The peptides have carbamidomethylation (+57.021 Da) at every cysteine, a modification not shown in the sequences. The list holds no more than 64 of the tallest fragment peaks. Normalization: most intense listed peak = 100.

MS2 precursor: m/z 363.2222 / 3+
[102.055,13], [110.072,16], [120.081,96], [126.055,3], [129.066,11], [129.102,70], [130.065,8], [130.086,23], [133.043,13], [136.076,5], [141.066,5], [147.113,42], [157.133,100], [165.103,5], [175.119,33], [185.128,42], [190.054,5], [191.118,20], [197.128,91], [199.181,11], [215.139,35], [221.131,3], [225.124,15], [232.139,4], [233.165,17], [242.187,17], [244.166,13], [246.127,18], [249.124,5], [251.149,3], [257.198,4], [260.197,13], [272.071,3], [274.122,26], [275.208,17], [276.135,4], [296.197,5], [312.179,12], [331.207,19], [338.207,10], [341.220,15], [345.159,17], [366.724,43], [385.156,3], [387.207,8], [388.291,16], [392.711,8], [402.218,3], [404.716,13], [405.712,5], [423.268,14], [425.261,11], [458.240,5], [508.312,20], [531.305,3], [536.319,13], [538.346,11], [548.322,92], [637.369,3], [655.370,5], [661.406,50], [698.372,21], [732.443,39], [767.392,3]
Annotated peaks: y1 (147.113), y2 (275.208), y3 (388.291), y4 (548.322), y5 (661.406), y5(2+) (331.207), y6 (732.443), y6(2+) (366.724), y7(2+) (423.268), y1-H2O (129.102), y1-NH3 (130.086), y2-H2O (257.198), b2-H2O (225.124), b3-H2O (338.207), a1 (102.055), a2 (215.139), ALC internal (345.159), LCL internal (387.207), CLK internal (402.218), LALC internal (458.240), immonium C(cam) (133.043)
Leading candidate: ELLALCLKK - firm
Monoisotopic mass: 1086.6471 Da | Explained intensity: 43% | Bonds covered: 7 of 8 | Protein: 60S ribosomal export protein NMD3 (NMD3, Q96D46) | Species: Homo sapiens | Measured neutral mass: 1086.645 Da

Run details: Taxonomy: Homo sapiens. Recorded for this sample: material: cell line; strain: PEO1. The protein sample was treated with trypsin for digestion. Peptides were fragmented with HCD.